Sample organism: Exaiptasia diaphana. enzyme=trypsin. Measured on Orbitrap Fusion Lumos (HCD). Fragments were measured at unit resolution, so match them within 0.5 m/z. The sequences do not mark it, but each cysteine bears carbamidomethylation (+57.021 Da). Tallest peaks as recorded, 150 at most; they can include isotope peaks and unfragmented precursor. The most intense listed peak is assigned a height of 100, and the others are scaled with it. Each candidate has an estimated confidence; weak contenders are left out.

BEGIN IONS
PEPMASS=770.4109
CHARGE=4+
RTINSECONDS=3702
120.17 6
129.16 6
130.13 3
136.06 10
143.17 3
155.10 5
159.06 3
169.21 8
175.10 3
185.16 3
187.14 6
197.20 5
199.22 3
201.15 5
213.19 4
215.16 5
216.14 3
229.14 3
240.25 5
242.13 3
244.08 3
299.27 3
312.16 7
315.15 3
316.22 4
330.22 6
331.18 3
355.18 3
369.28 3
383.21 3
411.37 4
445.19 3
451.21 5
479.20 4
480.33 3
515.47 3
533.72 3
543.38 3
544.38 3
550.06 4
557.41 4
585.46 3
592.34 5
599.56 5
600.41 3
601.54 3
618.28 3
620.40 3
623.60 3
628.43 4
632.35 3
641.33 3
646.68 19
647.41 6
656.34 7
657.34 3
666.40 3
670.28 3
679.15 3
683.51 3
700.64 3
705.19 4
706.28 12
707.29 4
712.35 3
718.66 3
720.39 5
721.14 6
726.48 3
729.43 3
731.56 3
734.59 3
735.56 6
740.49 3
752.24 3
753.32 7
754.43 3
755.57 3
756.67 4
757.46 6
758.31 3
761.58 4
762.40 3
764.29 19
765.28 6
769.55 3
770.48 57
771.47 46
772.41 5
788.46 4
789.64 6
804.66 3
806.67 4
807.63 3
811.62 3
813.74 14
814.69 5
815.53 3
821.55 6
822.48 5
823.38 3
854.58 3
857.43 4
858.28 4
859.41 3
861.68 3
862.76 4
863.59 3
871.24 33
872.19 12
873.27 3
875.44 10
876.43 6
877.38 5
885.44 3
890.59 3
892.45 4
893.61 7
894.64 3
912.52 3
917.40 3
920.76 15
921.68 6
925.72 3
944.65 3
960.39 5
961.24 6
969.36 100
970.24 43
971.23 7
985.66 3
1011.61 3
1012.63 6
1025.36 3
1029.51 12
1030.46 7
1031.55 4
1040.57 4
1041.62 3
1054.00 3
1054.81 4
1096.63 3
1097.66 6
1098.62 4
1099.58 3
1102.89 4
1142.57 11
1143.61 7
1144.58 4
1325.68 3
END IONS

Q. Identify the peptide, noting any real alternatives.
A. KCDVDLGSPGIPVDVSELVGTLKRPSSPR
Posterior probability: 99%

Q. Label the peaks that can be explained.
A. 175.10 [y1] | 543.38 [y5] | 764.29 [y14(2+)] | 813.74 [y15(2+)] | 871.24 [y16(2+)] | 920.76 [y17(2+)] | 969.36 [y18(2+)] | 646.68 [y18(3+)] | 618.28 [b5] | 788.46 [b7] | 875.44 [b8] | 1029.51 [b10] | 1142.57 [b11] | 876.43 [b8+i] | 1030.46 [b10+i] | 1143.61 [b11+i]